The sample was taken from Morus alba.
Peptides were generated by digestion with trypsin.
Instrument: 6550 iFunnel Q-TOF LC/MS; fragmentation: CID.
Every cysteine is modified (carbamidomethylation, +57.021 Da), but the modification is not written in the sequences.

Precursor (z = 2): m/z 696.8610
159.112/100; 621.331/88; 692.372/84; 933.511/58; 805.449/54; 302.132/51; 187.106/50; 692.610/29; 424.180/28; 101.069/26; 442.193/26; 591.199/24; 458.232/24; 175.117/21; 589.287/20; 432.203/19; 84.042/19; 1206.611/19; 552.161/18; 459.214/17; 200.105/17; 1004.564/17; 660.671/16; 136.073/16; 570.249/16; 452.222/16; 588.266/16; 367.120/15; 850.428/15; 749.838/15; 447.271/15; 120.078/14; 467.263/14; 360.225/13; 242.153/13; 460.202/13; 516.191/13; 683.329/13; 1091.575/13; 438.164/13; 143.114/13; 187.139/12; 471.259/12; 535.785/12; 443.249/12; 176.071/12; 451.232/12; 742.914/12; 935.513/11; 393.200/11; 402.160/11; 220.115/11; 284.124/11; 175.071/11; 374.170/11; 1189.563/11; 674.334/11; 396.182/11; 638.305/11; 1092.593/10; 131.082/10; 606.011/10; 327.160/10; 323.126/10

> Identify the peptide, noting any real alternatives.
{"SVDSAQLAGLFER": "99%"}

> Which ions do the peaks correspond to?
175.117 y1; 451.232 y3; 621.331 y5; 692.372 y6; 805.449 y7; 933.511 y8; 467.263 y8^2; 1004.564 y9; 1091.575 y10; 1206.611 y11; 187.106 b2; 302.132 b3; 460.202 b5; 588.266 b6; 1189.563 y11-NH3; 284.124 b3-H2O; 442.193 b5-H2O; 570.249 b6-H2O; 683.329 b7-H2O; 159.112 a2; 402.160 internal DSAQ; 101.069 immonium Q; 120.078 immonium F

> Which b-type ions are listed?
b2, b3, b5 and b6.

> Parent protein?
29 kDa ribonucleoprotein B (L484_024380, W9S7Q1, Morus notabilis), residues 112 to 124.

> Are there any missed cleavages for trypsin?
No missed cleavages.